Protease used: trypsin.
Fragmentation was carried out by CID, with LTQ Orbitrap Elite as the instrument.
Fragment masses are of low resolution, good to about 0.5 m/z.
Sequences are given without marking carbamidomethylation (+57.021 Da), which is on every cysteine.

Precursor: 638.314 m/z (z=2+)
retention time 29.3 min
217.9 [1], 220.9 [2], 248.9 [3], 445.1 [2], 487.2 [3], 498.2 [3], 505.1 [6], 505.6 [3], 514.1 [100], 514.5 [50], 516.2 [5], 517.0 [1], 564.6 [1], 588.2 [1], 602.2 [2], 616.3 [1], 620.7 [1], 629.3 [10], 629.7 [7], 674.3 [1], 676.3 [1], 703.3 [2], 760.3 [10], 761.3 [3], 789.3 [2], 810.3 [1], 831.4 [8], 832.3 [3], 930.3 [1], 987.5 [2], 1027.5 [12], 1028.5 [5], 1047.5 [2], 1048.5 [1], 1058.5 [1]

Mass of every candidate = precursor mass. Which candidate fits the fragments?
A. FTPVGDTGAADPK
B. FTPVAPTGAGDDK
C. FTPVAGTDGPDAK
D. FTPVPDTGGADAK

Select C (FTPVAGTDGPDAK). The b and y ion matches total 7 for A, 10 for B, 16 for C and 9 for D.

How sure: 99%
Identified fragments: 220.9 -> a_2; 248.9 -> b_2; 445.1 -> b_4; 487.2 -> y_5; 498.2 -> b_5-H2O; 505.1 -> y_11-H2O^2; 514.1 -> y_11^2; 516.2 -> b_5; 517.0 -> b_5 iso1; 629.3 -> precursor-H2O^2; 674.3 -> b_7; 760.3 -> y_8; 789.3 -> b_8; 831.4 -> y_9; 832.3 -> y_9 iso1; 1027.5 -> y_11; 1028.5 -> y_11 iso1; 1058.5 -> b_11